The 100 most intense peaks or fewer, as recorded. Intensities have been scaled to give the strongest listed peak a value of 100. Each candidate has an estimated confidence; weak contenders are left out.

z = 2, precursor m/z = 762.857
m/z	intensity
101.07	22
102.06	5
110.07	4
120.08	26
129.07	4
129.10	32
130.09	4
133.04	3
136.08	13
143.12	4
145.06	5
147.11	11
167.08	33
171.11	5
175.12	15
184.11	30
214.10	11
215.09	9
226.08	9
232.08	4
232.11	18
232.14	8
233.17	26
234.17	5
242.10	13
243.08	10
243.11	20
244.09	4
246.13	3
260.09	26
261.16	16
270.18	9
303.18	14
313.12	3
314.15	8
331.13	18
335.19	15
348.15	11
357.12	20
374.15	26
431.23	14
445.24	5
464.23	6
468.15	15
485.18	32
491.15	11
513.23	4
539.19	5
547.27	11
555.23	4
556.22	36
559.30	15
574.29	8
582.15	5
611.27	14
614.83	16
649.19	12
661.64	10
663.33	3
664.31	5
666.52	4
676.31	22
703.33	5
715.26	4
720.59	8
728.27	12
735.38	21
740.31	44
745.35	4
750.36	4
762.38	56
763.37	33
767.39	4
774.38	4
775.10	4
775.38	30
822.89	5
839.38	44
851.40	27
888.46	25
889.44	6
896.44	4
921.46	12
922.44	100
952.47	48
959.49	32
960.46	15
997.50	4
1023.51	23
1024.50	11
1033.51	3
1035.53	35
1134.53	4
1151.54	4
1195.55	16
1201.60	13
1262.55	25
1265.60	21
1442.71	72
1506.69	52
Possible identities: {"QMNQALVEM(ox)ESTK": "99%"}
Modified residues: oxidation on M9 | Protein: RNA-binding protein, putative (Tb09.211.0560, Q38EA2) | Position in protein: 116-128 | Organism: Trypanosoma brucei | Residues the ladder does not order: Q1-M2, S11-T12
Fragment annotation: y1 +K at 147.11, y3 +ST at 335.19, y4 +E at 464.23, y5 +M(ox) at 611.27, y6 +E at 740.31, y7 +V at 839.38, y8 +L at 952.47, y9 +A at 1023.51, y11 +NQ at 1265.60, b3 +QMN at 374.15, y1-18 at 129.10, y1-17 at 130.09, y5-64 at 547.27, y7-64 at 775.38, y10-17 at 1134.53, y11-64 at 1201.60, b2-18 at 242.10, b2-17 at 243.08, b3-17 at 357.12, b4-17 at 485.18, b5-18 at 555.23, b5-17 at 556.22, b7-18 at 767.39, b8-18 at 896.44, a1 at 101.07, a2 at 232.11, int. NQA at 314.15, immonium E at 102.06

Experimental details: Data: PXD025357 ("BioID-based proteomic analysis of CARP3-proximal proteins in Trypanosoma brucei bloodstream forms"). This one is from Trypanosoma brucei. Sample conditions: material: cells; time: bloodstream form. Enzyme used for proteolysis: trypsin. Instrument: Q Exactive. These are deconvoluted peaks, so an ion of higher charge, the precursor included, can appear at its 1+ m/z.